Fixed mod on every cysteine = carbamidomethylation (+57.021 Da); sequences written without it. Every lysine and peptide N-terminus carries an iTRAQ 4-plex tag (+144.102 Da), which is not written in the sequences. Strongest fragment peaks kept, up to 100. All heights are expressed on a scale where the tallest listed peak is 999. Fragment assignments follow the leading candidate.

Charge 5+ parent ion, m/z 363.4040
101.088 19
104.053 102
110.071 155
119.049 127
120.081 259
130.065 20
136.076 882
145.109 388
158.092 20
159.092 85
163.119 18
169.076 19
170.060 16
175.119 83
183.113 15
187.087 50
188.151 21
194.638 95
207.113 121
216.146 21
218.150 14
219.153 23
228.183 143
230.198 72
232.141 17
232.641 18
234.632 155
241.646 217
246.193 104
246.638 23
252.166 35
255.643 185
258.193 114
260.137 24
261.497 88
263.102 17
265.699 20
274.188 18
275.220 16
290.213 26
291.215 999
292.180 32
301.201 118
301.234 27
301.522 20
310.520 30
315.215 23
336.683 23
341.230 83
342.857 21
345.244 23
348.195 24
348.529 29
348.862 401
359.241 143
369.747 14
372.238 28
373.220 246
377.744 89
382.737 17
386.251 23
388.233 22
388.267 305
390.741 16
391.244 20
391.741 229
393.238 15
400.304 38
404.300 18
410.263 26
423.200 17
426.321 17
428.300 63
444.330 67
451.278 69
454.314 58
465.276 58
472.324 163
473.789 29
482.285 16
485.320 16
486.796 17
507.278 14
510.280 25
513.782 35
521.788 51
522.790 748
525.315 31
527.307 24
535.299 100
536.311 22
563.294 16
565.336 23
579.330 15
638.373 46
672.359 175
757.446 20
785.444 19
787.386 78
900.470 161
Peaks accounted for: y1 (291.215), imm Y (136.076), b6++ (522.790), b6+++ (348.862), intact tag (145.109), imm F (120.081), b2 (373.220), b4++ (391.741), b3++ (255.643), int. DHKF (672.359), imm H (110.071), b1 (258.193), imm M (104.053), int. KFD (535.299), b4+++ (261.497), a1 (230.198), b5++ (465.276), b6-H2O++ (513.782), y3 (525.315), b5+++ (310.520), int. HK (410.263), b3 (510.280), b3-H2O++ (246.638), y1-NH3 (274.188), int. FD (263.102), b4-H2O++ (382.737), a3 (482.285), b7++ (579.330)
Match: LDHKFDLMYAK
Conf.: 0.90
Calculated mass: 1811.9969 Da | Share of listed intensity explained: 60% | Bond coverage: 9 of 10

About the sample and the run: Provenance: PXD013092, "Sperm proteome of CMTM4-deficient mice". Taxonomy: Mus musculus. Recorded for this sample: material: sperm; itraq mix: Cmtm4 knockout and wild type. The sample was digested using trypsin. Instrument | Q Exactive.